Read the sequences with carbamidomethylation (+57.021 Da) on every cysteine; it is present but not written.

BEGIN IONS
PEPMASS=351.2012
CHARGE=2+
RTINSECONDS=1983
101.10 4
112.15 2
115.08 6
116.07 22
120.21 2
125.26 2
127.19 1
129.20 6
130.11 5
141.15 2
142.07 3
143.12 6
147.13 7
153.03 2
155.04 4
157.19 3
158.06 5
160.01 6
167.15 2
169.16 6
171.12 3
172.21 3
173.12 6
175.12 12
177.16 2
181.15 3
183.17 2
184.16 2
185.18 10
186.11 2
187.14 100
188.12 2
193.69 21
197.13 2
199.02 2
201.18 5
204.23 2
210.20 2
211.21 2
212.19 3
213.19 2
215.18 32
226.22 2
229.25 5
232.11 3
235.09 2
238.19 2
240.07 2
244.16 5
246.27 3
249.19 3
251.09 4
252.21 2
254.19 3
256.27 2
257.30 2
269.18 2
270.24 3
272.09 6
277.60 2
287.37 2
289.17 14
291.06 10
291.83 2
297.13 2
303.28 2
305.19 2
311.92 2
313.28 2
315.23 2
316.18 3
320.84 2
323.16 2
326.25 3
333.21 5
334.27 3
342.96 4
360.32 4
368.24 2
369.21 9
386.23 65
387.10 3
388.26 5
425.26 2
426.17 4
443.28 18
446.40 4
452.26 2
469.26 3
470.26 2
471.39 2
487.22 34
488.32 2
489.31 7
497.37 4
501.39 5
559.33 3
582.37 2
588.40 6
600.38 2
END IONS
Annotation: 175.12 y1 +R; 232.11 y2 +G; 289.17 y3 +G; 386.23 y4 +P; 193.69 y4^2+; 487.22 y5 +T; 215.18 b2 +TL; 316.18 b3 +T; 158.06 y1-NH3; 272.09 y3-NH3; 369.21 y4-NH3; 469.26 y5-H2O; 187.14 a2; 387.10 y4 isotope; 488.32 y5 isotope
Call: TLTPGGR
ID confidence: 99%
Chemical formula: C29H52N10O10 | Precursor mass error: +1.5 ppm | Share of listed intensity explained: 51% | Backbone bonds with an ion: 5 of 6 | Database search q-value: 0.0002 | Protein: Putative virion structural protein 1 (SPN3US_0045, G5DED8) | Order taken from the database: T1-L2

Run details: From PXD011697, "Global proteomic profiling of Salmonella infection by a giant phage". The sample comes from Salmonella phage SPN3US. The digesting enzyme was trypsin. The measurements were made on Orbitrap Fusion Lumos. Fragment masses are of low resolution, good to about 0.5 m/z.